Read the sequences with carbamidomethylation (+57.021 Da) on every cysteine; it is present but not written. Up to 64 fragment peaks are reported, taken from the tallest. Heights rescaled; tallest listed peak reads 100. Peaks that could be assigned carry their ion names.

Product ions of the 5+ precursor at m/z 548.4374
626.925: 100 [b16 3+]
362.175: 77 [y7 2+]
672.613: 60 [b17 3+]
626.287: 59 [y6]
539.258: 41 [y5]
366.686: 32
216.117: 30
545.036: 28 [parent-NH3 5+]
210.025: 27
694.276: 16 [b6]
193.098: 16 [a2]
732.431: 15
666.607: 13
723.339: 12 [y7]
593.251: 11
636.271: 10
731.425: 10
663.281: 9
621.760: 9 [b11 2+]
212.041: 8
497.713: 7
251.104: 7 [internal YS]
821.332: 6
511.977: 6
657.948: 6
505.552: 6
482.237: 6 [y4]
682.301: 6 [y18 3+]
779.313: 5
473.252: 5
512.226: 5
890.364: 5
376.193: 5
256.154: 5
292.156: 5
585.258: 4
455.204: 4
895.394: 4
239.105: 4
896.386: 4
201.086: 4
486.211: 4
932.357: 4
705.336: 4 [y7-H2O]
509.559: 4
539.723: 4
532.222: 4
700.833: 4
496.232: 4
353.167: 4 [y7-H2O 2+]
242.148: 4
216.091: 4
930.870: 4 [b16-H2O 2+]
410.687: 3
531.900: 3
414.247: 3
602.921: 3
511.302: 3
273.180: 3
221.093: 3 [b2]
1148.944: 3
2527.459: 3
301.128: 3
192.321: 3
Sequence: GYSDRDGYGRDRDYSDHPSGGSYR (high, 90%)
Modifications: none
Calculated mass: 2737.1501 Da
Precursor error: +0.2 ppm
Explained intensity: 58%
From protein: RNA-binding motif protein, X chromosome (RBMX, P38159)
Residues: 259-282
Protein's organism: Homo sapiens
Residues the ladder does not order: G1-Y2, S3-D6, G7-D11, R12-D16, G21-R24

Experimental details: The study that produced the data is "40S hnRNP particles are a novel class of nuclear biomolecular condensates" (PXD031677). The sample was obtained from Homo sapiens. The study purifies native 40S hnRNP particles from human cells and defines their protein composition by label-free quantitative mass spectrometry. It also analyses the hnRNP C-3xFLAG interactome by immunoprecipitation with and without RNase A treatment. For digestion, trypsin was used.